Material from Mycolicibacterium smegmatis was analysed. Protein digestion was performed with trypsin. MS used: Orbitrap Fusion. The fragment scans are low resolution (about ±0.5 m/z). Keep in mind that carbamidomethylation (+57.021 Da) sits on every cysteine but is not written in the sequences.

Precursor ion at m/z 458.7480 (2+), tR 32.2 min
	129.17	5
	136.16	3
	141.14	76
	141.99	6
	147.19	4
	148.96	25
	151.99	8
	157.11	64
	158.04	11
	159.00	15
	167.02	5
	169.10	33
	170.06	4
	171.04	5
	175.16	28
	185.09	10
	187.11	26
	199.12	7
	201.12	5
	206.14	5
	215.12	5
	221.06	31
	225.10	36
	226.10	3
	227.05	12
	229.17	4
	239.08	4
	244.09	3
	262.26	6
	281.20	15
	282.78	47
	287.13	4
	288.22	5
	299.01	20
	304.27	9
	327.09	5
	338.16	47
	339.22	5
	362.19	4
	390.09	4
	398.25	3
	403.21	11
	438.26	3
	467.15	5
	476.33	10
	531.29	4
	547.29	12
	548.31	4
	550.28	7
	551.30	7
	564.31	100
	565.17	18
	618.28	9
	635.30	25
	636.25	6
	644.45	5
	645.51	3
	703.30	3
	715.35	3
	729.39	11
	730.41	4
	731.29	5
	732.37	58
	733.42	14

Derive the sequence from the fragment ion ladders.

Since the precursor at m/z 458.7480 has charge 2+, its neutral mass is 915.481 Da.

The y ladder begins at 19.018 (water plus a proton) and is read from the C-terminus:
y1 175.16: +156.14 = R
y2 338.16: +163.00 = Y
y3 467.15: +128.99 = E
y4 564.31: +97.16 = P
y5 635.30: +70.99 = A
y6 732.37: +97.07 = P
MH+ minus the last y ion: 184.12 = a gap (could be A + L/I, or P + S, in either order)

That gives <gap 184.12>PAPEYR; these steps do not settle the rest.

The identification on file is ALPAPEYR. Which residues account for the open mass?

AL accounts for the 184.12 gap (calc. 184.121).
The peptide's calculated mass is 915.481 Da.

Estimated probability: 99%
Fragment annotation: 136.16 [imm Y] | 157.11 [a2+ or y1-H2O+] | 167.02 [b2-H2O+] | 175.16 [y1+] | 185.09 [b2+] | 282.78 [y4++] | 338.16 [y2+] | 467.15 [y3+] | 547.29 [y4-NH3+] | 548.31 [y4-NH3+ isotope] | 564.31 [y4+] | 565.17 [y4+ isotope] | 618.28 [y5-NH3+] | 635.30 [y5+] | 636.25 [y5+ isotope] | 715.35 [y6-NH3+] | 732.37 [y6+] | 733.42 [y6+ isotope]